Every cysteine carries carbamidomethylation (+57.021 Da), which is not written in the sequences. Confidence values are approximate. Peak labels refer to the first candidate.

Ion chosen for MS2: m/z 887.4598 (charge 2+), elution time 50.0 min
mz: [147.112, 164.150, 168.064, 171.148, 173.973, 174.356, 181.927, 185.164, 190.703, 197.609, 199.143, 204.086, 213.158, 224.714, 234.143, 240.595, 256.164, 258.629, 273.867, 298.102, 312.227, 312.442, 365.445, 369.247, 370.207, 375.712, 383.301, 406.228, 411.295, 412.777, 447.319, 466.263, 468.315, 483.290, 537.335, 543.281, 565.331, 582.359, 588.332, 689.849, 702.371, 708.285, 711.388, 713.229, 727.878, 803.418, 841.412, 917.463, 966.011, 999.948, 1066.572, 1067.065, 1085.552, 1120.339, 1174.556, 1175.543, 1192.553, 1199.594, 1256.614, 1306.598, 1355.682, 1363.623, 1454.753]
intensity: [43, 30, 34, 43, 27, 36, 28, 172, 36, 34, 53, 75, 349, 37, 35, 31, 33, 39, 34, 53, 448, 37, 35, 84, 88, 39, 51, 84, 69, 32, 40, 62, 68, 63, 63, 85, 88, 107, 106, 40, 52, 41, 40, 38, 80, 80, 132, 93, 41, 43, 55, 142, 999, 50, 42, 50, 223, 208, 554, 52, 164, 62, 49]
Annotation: y1 +K at 147.112 | y2 +S at 234.143 | y4 +TA at 406.228 | y11 at 1192.553 | y12 +N at 1306.598 | y13 +G at 1363.623 | b2 +VI at 213.158 | b3 +V at 312.227 | b4 +V at 411.295 | b5 +G at 468.315 | b6 +N at 582.359 | y11-H2O at 1174.556 | b6-NH3 at 565.331 | a2 at 185.164 | a4 at 383.301 | int VVG at 256.164 | int IVVG at 369.247 | int VVGN at 370.207
Peptide: VIVVGNP[Oxidation]ANTNCLTASK
ID confidence: 70%
Not ruled out: nothing close

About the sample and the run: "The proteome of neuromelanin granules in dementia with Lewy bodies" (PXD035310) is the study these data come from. Organism: Homo sapiens. Digestion was done with trypsin. Instrument and fragmentation method: Orbitrap Fusion Lumos, HCD.